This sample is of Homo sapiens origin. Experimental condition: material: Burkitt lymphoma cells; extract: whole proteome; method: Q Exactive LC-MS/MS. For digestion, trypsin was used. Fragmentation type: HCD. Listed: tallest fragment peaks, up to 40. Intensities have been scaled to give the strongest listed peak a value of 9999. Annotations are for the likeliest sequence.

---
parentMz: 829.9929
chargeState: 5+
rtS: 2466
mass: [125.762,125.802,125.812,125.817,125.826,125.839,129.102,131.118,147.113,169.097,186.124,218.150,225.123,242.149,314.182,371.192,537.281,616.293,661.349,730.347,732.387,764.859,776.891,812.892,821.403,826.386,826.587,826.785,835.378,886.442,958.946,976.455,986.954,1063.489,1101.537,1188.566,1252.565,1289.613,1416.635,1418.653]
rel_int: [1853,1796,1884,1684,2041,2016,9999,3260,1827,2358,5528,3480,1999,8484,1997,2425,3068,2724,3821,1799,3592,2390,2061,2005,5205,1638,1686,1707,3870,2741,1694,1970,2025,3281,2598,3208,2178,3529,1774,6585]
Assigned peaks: y1-H2O (129.10), y1 (147.11), b2-NH3 (169.10), b2 (186.12), y2 (218.15), b3 (314.18), internal-AEVA (371.19), y12^2+ (616.29), y6 (661.35), y7 (732.39), b14^2+ (764.86), b15-NH3^2+ (812.89), b15^2+ (821.40), parent-NH3^5+ (826.39), parent-NH3^5+ isotope (826.59), parent-NH3^5+ 2nd isotope (826.79), y24^3+ (835.38), y9 (976.46), y10 (1063.49), y24^2+ (1252.57)
Call: GKQAEVANQETKEDLPAENGETKTEESPASDEAGEKEAK at M+1
Est. probability: 0.90
Calculated mass: 4143.9204 Da
Backbone bonds with an ion: 11 of 38
Species: Homo sapiens
Residues whose order the peaks leave open: G1-K2, A4-D14, P16-S27, P28-A29, D31-E32, G34-E37